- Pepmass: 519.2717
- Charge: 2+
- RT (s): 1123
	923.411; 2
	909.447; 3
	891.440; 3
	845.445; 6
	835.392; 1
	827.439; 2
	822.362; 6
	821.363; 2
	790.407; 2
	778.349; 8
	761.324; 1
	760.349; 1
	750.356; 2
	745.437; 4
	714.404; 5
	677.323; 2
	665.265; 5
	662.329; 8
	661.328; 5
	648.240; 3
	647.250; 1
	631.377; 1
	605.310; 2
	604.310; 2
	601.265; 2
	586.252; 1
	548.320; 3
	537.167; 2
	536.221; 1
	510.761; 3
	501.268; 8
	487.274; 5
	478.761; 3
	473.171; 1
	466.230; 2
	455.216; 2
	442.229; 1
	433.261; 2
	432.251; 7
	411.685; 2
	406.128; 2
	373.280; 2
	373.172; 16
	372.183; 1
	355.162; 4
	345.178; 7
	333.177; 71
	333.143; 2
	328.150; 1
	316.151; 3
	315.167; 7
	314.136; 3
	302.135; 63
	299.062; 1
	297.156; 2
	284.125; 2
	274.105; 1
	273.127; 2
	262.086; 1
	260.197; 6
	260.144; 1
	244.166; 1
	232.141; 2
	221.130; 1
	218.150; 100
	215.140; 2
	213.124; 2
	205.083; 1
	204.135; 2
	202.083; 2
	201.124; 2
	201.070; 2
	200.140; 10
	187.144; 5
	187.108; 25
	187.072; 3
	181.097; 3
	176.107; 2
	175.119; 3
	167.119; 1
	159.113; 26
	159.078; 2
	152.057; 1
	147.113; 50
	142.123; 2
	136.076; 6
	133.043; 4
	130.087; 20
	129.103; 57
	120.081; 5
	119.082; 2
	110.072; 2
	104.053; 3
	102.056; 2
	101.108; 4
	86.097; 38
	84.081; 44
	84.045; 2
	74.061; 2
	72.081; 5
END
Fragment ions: 147.11 is y1, 260.20 is y2, 373.28 is y3, 631.38 is y5, 909.45 is y7, 260.14 is b2, 536.22 is b4, 665.27 is b5, 778.35 is b6, 891.44 is b7, 129.10 is y1-H2O, 130.09 is y1-NH3, 714.40 is y6-CH4SO, 845.45 is y7-CH4SO, 601.27 is b5-CH4SO, 647.25 is b5-H2O, 648.24 is b5-NH3, 760.35 is b6-H2O, 761.32 is b6-NH3, 827.44 is b7-CH4SO, 101.11 is a1, 750.36 is a6, 487.27 is p-CH4SO++, 510.76 is p-NH3++, 406.13 is internal-M[+15.9949]EE, 537.17 is internal-MM[+15.9949]EE, 84.05 is imm E-H2O, 84.08 is imm K-NH3, 86.10 is imm L/I, 102.06 is imm E, 104.05 is imm M
Rank 1: KMM[+15.9949]EEIIK (fairly high)
Elemental formula: C44H80N10O14S2
Precursor error: -0.8 ppm
Share of listed intensity explained: 37%
Bond coverage: 7 of 7
Neutral mass: 1036.529 Da
Stretches of unproven order: none

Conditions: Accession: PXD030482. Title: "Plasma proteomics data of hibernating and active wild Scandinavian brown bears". Taxonomy: Ursus arctos arctos. The sample: material: blood plasma (EDTA); extract: 50K MWCO filter permeate. The enzyme used for digestion was trypsin. Mass spectrometer Q Exactive HF, fragmentation HCD.